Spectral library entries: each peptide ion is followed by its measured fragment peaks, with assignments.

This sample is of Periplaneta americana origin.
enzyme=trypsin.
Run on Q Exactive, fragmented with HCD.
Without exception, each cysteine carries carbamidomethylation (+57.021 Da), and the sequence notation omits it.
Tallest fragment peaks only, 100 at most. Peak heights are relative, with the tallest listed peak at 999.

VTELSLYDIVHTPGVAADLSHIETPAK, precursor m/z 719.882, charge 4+
102.0551  144 immonium E
110.0715  229 immonium H
120.0810  43
128.1072  382
129.1024  123 y1-H2O+
130.0863  105 y1-NH3+
136.0759  138 immonium Y
147.1130  243 y1+
155.1186  51
173.1288  999 a2+
183.1132  605 b2-H2O+
197.1290  45
201.1238  880 b2+
203.1026  228 int(TE-CO)
213.0876  133 int(TE-H2O)
215.1397  326 int(EL-CO)
231.0982  412 int(TE)
239.1142  257 int(HT)
243.1342  108 int(EL)
284.1609  47
296.1978  91
312.1560  800 b3-H2O+
315.2029  319 y3+
330.1663  411 b3+
338.1833  150 int(VHT)
344.1836  186 int(TEL)
392.1813  173 int(LYD)
397.2449  43
398.2202  243 y7++
413.2032  102
415.2560  91 a4+
416.2496  272 y4+
425.2382  108 b4-H2O+
431.2134  49 int(TELS)
441.7366  117 y8++
443.2500  53 b4+
479.2137  118 int(SLYD)
498.2802  103 y9++
512.2703  83 b5-H2O+
527.2805  90 y5-H2O+
545.2911  187 y5+
566.2928  121
591.3091  83 y11++
592.3009  140
626.8289  137 y12++
628.3085  88
658.3815  152 y6+
676.3632  45 y13++
691.3660  175
711.3534  44
729.3605  172
745.3912  338 y21+++
746.3785  104
753.4022  627 y15++
783.0779  147 y22+++
783.4124  279 y22+++ isotope
795.4352  195 y7+
796.4286  50
803.9243  347 y16++
806.0826  118
812.0938  440 y23+++
813.0833  50
828.4235  119
844.1118  80
849.7924  213 y24+++
850.7810  51
863.4523  195 y17-H2O++
872.4586  302 y17++
882.4698  261 y8+
883.4530  111
886.7905  125
892.7914  42 y25+++
893.1353  147
912.9875  82 y18-H2O++
913.4755  43 y18-NH3++
921.9750  108 y18++
922.4835  133 y18++ isotope
929.4626  137
961.5060  90
978.5245  45 y19++
995.5367  142 y9+
1017.5040  42
1027.5283  42 y20-NH3++
1036.0304  141 y20++
1042.5515  51
1051.5105  45
1108.5566  96 y21-H2O++
1110.5741  171 y10+
1117.5803  258 y21++
1172.5878  44
1181.6174  176 y11+
1182.5911  119
1209.1187  45 y23-NH3++
1217.6073  135
1252.6548  217 y12+
1253.6340  141
1274.6486  43
1505.8040  344 y15+
1507.7648  113 b14-H2O+
1606.8234  83 y16+
Estimated confidence: 99%